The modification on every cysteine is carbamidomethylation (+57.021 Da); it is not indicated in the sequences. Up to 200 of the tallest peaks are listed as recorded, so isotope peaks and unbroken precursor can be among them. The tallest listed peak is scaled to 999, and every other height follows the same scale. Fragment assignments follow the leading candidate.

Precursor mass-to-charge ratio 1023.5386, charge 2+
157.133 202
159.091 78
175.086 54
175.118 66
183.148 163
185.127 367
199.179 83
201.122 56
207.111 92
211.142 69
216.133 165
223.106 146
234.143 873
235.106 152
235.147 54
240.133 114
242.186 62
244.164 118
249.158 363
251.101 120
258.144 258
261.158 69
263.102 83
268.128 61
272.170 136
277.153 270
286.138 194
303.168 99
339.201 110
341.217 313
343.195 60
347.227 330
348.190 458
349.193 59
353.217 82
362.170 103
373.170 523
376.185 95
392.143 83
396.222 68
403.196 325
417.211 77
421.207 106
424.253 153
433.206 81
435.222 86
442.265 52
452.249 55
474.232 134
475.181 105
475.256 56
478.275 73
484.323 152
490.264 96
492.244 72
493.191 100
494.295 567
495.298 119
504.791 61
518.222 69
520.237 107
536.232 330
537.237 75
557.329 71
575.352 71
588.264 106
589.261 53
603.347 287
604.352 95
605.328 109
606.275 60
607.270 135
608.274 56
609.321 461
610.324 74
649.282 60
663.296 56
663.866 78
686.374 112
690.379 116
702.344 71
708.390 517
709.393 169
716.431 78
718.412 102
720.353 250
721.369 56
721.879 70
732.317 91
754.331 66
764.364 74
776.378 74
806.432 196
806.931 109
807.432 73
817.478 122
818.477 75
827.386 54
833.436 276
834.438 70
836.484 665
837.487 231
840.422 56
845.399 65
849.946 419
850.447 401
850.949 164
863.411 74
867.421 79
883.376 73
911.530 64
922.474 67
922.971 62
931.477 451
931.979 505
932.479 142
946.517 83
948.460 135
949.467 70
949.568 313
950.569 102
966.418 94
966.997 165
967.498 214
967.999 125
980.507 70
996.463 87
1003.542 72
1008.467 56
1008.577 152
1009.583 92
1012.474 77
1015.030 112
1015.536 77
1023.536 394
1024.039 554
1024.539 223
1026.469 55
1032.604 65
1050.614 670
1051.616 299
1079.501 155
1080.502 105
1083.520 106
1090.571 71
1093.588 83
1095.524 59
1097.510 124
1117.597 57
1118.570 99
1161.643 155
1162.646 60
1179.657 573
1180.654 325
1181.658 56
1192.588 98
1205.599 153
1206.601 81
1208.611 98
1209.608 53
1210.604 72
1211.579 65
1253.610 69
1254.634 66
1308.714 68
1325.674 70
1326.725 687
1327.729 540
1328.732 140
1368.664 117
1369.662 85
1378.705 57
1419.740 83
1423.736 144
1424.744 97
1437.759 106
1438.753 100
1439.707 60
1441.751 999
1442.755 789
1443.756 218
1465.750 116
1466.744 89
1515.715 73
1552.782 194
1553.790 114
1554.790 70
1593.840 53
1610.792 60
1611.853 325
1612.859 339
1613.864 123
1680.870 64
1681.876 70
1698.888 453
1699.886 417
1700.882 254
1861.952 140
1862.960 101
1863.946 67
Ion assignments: {"234.143": "y(2)", "347.227": "y(3)", "494.295": "y(4)", "609.321": "y(5)", "708.390": "y(6)", "836.484": "y(7)", "949.568": "y(8)", "1050.614": "y(9)", "1179.657": "y(10)", "1326.725": "y(11)", "663.866": "y(11) 2+", "1441.751": "y(12)", "1611.853": "y(13)", "806.432": "y(13) 2+", "1698.888": "y(14)", "849.946": "y(14) 2+", "1861.952": "y(15)", "931.477": "y(15) 2+", "966.997": "y(16) 2+", "185.127": "b(2)", "348.190": "b(3)", "435.222": "b(4)", "605.328": "b(5)", "720.353": "b(6)", "867.421": "b(7)", "996.463": "b(8)", "1097.510": "b(9)", "1210.604": "b(10)", "1437.759": "b(12)", "1552.782": "b(13)", "216.133": "y(2)-H2O", "690.379": "y(6)-H2O", "1032.604": "y(9)-H2O", "1161.643": "y(10)-H2O", "1308.714": "y(11)-H2O", "1423.736": "y(12)-H2O", "1593.840": "y(13)-H2O", "1680.870": "y(14)-H2O", "922.474": "y(15)-H2O 2+", "417.211": "b(4)-H2O", "702.344": "b(6)-H2O", "1079.501": "b(9)-H2O", "1192.588": "b(10)-H2O", "1419.740": "b(12)-H2O", "157.133": "a(2)", "1015.030": "precursor-NH3 2+", "1023.536": "precursor 2+", "201.122": "int(LS)", "207.111": "int(AY-CO)", "223.106": "int(YS-CO)", "235.106": "int(AY)", "240.133": "int(SK(ac)-H2O)", "242.186": "int(LK)", "251.101": "int(YS)", "258.144": "int(SK(ac))", "261.158": "int(FL)", "263.102": "int(DF)", "286.138": "int(K(ac)D)", "343.195": "int(KVD)", "362.170": "int(VDF)", "373.170": "int(SK(ac)D)", "376.185": "int(DFL)", "392.143": "int(DFE)", "403.196": "int(YSK(ac)-H2O)", "421.207": "int(YSK(ac))", "433.206": "int(K(ac)DF)", "475.256": "int(VDFL)", "490.264": "int(KVDF)", "492.244": "int(AYSK(ac))", "493.191": "int(DFET)", "520.237": "int(SK(ac)DF)", "536.232": "int(YSK(ac)D)", "235.147": "y(2) iso1", "349.193": "b(3) iso1", "495.298": "y(4) iso1", "537.237": "int(YSK(ac)D) iso1", "610.324": "y(5) iso1", "709.393": "y(6) iso1", "806.931": "y(13) 2+ iso1", "807.432": "y(13) 2+ iso2", "837.487": "y(7) iso1", "850.447": "y(14) 2+ iso1", "850.949": "y(14) 2+ iso2", "922.971": "y(15)-H2O 2+ iso1", "931.979": "y(15) 2+ iso1", "932.479": "y(15) 2+ iso2", "950.569": "y(8) iso1", "967.498": "y(16) 2+ iso1", "967.999": "y(16) 2+ iso2", "1015.536": "precursor-NH3 2+ iso1", "1024.039": "precursor 2+ iso1", "1024.539": "precursor 2+ iso2", "1051.616": "y(9) iso1", "1080.502": "b(9)-H2O iso1", "1162.646": "y(10)-H2O iso1", "1180.654": "y(10) iso1", "1181.658": "y(10) iso2", "1327.729": "y(11) iso1", "1328.732": "y(11) iso2", "1424.744": "y(12)-H2O iso1", "1438.753": "b(12) iso1", "1442.755": "y(12) iso1", "1443.756": "y(12) iso2", "1553.790": "b(13) iso1", "1554.790": "b(13) iso2", "1612.859": "y(13) iso1", "1613.864": "y(13) iso2", "1681.876": "y(14)-H2O iso1", "1699.886": "y(14) iso1", "1700.882": "y(14) iso2", "1862.960": "y(15) iso1"}
Leading candidate: IAYSK(ac)DFETLKVDFLSK
Est. probability: 0.90
Modifications: acetylation on K5; Monoisotopic mass: 2045.0721 Da; Precursor error: -4.6 ppm; Intensity explained: 74%; Bond coverage: 15 of 16; Neutral mass: 2045.063 Da; Residues the ladder does not order: S16-K17

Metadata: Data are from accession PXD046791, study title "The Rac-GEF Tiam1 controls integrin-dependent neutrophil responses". The origin of the sample is Mus musculus. Experimental condition: material: neutrophils; treatment: fMLP; bait GST-Rac1-G15A; extract: GST-Rac1-G15A pull-down, high-pH reversed-phase fractions. Digest: trypsin. Fragment spectra were generated by HCD and measured on Orbitrap Fusion Lumos.